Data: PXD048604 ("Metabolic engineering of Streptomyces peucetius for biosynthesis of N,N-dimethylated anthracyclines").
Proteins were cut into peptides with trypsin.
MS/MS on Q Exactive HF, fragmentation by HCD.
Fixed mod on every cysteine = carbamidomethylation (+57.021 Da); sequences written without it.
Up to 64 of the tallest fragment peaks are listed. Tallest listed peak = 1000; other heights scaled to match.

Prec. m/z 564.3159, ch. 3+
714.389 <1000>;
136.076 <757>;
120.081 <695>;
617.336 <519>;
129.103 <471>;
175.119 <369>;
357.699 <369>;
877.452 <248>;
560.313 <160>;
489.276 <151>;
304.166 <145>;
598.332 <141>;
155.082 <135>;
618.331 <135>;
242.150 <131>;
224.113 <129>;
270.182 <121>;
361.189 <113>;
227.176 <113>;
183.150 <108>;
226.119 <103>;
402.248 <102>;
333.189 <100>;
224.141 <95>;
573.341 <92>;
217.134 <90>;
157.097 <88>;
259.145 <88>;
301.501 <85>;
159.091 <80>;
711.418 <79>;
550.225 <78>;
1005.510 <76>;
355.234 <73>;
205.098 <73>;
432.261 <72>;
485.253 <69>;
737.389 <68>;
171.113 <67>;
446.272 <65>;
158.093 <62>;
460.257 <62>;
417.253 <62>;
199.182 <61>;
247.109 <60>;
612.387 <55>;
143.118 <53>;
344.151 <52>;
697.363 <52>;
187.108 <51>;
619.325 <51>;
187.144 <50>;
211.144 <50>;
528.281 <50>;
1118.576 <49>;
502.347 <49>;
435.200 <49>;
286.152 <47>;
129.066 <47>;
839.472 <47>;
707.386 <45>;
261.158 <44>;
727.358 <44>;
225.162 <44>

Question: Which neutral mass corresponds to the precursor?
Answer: 1689.926 Da = 3 × (m/z − 1.00728).

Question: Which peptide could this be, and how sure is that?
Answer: GVFGVLLQYPGASGAVR
Assignment confidence: secure, 99%

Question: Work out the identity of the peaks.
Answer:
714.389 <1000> y8+;
136.076 <757> immonium Y;
120.081 <695> immonium F;
617.336 <519> y7+;
129.103 <471> a2+;
175.119 <369> y1+;
357.699 <369> y8++;
877.452 <248> y9+;
560.313 <160> y6+;
489.276 <151> y5+;
304.166 <145> b3+;
598.332 <141> unknown;
155.082 <135> internal-PG;
618.331 <135> unknown;
242.150 <131> internal-LQ;
224.113 <129> unknown;
270.182 <121> internal-GVL;
361.189 <113> b4+;
227.176 <113> internal-LL;
183.150 <108> unknown;
226.119 <103> internal-PGA;
402.248 <102> y4+;
333.189 <100> unknown;
224.141 <95> unknown;
573.341 <92> b6+;
217.134 <90> unknown;
157.097 <88> b2+;
259.145 <88> unknown;
301.501 <85> unknown;
159.091 <80> unknown;
711.418 <79> unknown;
550.225 <78> unknown;
1005.510 <76> y10+;
355.234 <73> internal-LLQ;
205.098 <73> internal-FG;
432.261 <72> a5+;
485.253 <69> unknown;
737.389 <68> unknown;
171.113 <67> internal-AV;
446.272 <65> unknown;
158.093 <62> y1-NH3+;
460.257 <62> b5+;
417.253 <62> internal-FGVL;
199.182 <61> internal-LL-CO;
247.109 <60> unknown;
612.387 <55> unknown;
143.118 <53> internal-AV-CO;
344.151 <52> unknown;
697.363 <52> y8-NH3+;
187.108 <51> unknown;
619.325 <51> unknown;
187.144 <50> unknown;
211.144 <50> unknown;
528.281 <50> unknown;
1118.576 <49> unknown;
502.347 <49> unknown;
435.200 <49> unknown;
286.152 <47> b3-H2O+;
129.066 <47> internal-GA;
839.472 <47> unknown;
707.386 <45> unknown;
261.158 <44> unknown;
727.358 <44> unknown;
225.162 <44> unknown

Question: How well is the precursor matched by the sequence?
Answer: With a calculated m/z of 564.3140, the error comes to +3.3 ppm.

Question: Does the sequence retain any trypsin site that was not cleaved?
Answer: It has none.

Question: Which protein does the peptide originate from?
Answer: Glycine dehydrogenase (decarboxylating) (gcvP, A0ABY6I1X6), residues 217 to 233.